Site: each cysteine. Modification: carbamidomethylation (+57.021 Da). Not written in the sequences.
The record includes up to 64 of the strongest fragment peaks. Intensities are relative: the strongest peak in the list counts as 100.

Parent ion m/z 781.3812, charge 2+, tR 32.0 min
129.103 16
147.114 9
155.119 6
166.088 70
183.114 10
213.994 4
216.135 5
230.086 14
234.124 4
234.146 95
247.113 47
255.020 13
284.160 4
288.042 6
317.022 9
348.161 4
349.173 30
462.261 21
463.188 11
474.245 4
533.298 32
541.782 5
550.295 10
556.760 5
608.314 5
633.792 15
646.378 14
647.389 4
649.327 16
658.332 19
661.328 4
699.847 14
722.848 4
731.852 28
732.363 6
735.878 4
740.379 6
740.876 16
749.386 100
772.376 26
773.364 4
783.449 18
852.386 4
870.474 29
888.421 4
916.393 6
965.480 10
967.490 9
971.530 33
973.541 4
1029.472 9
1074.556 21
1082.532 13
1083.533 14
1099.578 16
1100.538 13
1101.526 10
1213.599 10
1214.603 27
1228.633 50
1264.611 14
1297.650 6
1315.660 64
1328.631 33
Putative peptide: VM[+15.9949]TDQTSHLALDSK, 99%
Chemical formula: C64H108N18O25S | Backbone bonds with an ion: 13 of 13 | Protein match: Integrin beta-8 (ITGB8, P26012) | Position in protein: 282-295 | Species: Homo sapiens
Interpreted peaks: 147.114 -> y1, 234.146 -> y2, 349.173 -> y3, 462.261 -> y4, 533.298 -> y5, 646.378 -> y6, 783.449 -> y7, 870.474 -> y8, 971.530 -> y9, 1099.578 -> y10, 550.295 -> y10 2+, 1214.603 -> y11, 1315.660 -> y12, 658.332 -> y12 2+, 731.852 -> y13 2+, 247.113 -> b2, 348.161 -> b3, 463.188 -> b4, 916.393 -> b8, 1029.472 -> b9, 1213.599 -> b11, 1328.631 -> b12, 129.103 -> y1-H2O, 216.135 -> y2-H2O, 541.782 -> y10-NH3 2+, 1297.650 -> y12-H2O, 649.327 -> y12-H2O 2+, 699.847 -> y13-CH4SO 2+, 722.848 -> y13-H2O 2+, 183.114 -> b2-CH4SO, 284.160 -> b3-CH4SO, 852.386 -> b8-CH4SO, 965.480 -> b9-CH4SO, 749.386 -> p-CH4SO 2+, 772.376 -> p-H2O 2+

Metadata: The sample originates from Homo sapiens. Frag. method: HCD.